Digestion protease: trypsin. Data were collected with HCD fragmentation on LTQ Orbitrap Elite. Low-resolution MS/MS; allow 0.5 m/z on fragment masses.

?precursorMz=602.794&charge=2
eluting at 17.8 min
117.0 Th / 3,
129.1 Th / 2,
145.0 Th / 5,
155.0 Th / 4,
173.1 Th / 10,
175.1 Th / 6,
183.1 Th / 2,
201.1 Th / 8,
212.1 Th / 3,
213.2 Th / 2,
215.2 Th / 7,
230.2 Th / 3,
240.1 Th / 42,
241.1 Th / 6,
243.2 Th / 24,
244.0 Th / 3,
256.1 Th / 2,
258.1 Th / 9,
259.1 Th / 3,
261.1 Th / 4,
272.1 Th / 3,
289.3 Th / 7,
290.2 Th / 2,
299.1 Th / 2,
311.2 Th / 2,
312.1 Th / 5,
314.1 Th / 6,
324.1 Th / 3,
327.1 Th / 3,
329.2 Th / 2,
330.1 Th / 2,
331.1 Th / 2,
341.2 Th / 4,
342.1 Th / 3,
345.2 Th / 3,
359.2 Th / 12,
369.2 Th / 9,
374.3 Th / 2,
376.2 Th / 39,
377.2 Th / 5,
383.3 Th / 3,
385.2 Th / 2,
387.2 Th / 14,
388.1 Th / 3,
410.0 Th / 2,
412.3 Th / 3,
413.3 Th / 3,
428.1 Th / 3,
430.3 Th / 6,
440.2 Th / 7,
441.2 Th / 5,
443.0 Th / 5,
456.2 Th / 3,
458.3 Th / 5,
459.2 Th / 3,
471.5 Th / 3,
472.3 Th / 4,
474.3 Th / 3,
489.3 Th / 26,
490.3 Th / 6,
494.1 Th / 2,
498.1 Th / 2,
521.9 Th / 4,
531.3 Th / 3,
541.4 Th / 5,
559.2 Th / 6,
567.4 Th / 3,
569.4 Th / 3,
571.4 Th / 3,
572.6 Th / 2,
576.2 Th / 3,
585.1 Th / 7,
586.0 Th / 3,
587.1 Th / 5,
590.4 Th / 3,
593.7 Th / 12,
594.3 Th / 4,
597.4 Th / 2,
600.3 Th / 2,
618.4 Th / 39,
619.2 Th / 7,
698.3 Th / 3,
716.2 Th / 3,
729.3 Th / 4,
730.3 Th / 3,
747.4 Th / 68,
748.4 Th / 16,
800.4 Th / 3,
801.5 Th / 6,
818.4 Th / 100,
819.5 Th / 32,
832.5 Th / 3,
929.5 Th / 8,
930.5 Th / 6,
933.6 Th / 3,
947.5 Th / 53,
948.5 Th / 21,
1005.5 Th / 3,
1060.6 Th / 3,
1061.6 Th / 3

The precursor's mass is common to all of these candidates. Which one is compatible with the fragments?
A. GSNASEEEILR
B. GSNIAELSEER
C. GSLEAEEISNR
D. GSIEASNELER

C fits best. Series b and y, matched ions: 5 for A, 6 for B, 18 for C and 13 for D.

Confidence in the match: secure
Labelled peaks:
m/z 117.0: a2
m/z 145.0: b2
m/z 175.1: y1
m/z 230.2: a3
m/z 240.1: b3-H2O
m/z 258.1: b3
m/z 289.3: y2
m/z 359.2: a4 or y3-NH3
m/z 369.2: b4-H2O
m/z 376.2: y3
m/z 377.2: y3+i
m/z 387.2: b4
m/z 388.1: b4+i
m/z 440.2: b5-H2O
m/z 458.3: b5
m/z 472.3: y4-NH3
m/z 489.3: y4
m/z 490.3: y4+i
m/z 569.4: b6-H2O
m/z 593.7: p-H2O²⁺
m/z 600.3: y5-H2O
m/z 618.4: y5
m/z 619.2: y5+i
m/z 698.3: b7-H2O
m/z 747.4: y6
m/z 748.4: y6+i
m/z 800.4: y7-H2O
m/z 818.4: y7
m/z 819.5: y7+i
m/z 929.5: y8-H2O
m/z 947.5: y8
m/z 948.5: y8+i
m/z 1060.6: y9